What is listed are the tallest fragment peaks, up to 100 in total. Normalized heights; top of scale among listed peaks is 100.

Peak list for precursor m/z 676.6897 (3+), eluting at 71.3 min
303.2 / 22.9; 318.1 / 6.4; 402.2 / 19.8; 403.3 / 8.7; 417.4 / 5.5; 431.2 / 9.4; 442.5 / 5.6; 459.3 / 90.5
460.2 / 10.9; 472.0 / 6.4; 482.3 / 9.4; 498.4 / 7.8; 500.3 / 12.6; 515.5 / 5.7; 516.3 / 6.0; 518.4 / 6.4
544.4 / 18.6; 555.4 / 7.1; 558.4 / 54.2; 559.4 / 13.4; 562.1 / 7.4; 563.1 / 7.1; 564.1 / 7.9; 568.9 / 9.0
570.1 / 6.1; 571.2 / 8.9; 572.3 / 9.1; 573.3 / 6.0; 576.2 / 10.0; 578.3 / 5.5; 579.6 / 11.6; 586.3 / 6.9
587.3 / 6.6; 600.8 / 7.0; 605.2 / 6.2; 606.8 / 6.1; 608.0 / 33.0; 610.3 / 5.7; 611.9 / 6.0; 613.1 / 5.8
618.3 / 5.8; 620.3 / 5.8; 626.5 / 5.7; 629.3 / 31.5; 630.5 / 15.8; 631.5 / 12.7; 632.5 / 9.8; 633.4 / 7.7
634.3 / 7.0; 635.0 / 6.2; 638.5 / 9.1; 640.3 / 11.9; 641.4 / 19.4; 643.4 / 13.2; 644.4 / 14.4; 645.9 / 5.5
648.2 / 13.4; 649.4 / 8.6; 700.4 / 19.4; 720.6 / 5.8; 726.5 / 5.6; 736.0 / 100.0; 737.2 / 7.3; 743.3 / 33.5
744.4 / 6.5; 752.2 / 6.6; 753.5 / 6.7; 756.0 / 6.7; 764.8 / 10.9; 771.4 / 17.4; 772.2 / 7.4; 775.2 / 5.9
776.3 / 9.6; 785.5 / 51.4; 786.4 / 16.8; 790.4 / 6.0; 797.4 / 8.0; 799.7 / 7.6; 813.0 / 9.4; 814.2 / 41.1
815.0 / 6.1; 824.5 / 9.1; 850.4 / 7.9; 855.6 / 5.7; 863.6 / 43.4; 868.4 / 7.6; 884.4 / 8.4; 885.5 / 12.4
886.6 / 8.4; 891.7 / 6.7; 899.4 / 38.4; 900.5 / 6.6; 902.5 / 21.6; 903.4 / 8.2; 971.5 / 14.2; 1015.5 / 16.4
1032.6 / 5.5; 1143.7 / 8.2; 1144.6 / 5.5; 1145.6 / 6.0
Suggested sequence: IAESVAEAMIQAANAVGVAGR
Probability correct: 99%
Also possible: none
Modifications: none | Calculated monoisotopic mass: 2027.0470 Da | Matched intensity: 61% | Bond coverage: 14 of 20 | From protein: Homoserine kinase (TCDM_02119, V5BMT3) | Taxon: Trypanosoma cruzi | Measured neutral mass: 2027.047 Da | Order not shown by the fragments: I1-V5, E7-A8, G20-R21
Fragment assignments:
303.2: y3
402.2: y4
459.3: y5
460.2: y5 isotope
482.3: b5-H2O
500.3: b5
558.4: y6
559.4: y6 isotope
571.2: b6
572.3: b11++
608.0: b12++
629.3: y7
630.5: y7 isotope
643.4: b13++
700.4: b7 or b14++
736.0: b15++
743.3: y8
744.4: y8 isotope
764.8: y16++
771.4: b8
772.2: b8 isotope
785.5: b16++
797.4: y9-NH3
814.2: b17++
863.6: b18++
884.4: b9-H2O
885.5: y10
886.6: y10 isotope
899.4: b19++
902.5: b9
903.4: b9 isotope
1015.5: b10
1143.7: b11
1144.6: b11 isotope

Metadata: The analysed material came from Trypanosoma cruzi Dm28c. Proteolytic enzyme: trypsin. For these measurements the instrument was LTQ Orbitrap XL ETD. Fragment tolerance: 0.5 m/z.